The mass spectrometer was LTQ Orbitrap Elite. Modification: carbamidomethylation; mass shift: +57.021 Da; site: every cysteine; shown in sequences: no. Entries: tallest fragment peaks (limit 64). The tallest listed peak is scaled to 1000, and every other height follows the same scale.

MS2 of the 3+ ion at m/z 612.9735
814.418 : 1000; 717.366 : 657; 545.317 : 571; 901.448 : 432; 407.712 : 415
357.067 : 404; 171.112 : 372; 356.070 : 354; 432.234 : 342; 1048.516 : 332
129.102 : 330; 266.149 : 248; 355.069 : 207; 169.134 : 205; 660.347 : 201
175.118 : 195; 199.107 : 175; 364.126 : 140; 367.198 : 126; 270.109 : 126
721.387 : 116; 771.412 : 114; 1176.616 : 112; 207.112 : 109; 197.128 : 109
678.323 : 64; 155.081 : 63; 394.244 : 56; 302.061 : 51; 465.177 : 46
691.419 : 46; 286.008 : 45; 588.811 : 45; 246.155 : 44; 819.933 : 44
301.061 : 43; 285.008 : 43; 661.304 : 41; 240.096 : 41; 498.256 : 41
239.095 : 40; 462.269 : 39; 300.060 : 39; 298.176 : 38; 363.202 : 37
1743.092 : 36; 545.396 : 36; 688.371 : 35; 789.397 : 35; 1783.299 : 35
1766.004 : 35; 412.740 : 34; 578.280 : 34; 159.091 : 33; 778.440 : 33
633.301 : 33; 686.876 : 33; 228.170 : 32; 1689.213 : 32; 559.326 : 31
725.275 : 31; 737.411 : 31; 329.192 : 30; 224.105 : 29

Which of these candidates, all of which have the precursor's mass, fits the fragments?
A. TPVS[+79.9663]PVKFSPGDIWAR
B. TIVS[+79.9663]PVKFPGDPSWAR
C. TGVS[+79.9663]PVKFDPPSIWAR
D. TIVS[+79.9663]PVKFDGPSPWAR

Pick A, TPVS[+79.9663]PVKFSPGDIWAR. Matching the b and y ions to the spectrum gives 18 for A, 4 for B, 4 for C and 4 for D.

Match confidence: 0.99
Peaks accounted for: 155.081 internal PG, 159.091 immonium W, 169.134 internal PV-CO, 171.112 a2, 175.118 y1, 197.128 internal PV, 199.107 b2, 228.170 internal VK, 246.155 y2, 270.109 internal PGD, 298.176 b3, 363.202 internal KFS, 364.126 internal PVS[+79.9663], 367.198 b4-H3PO4, 407.712 y7 2+, 432.234 y3, 462.269 internal VKFS, 465.177 b4, 545.317 y4, 559.326 internal PVKFS, 588.811 y10 2+, 633.301 a6, 660.347 y5, 661.304 b6, 686.876 y12 2+, 691.419 b7-H3PO4, 717.366 y6, 721.387 y13-H3PO4 2+, 789.397 b7, 814.418 y7, 901.448 y8, 1048.516 y9, 1176.616 y10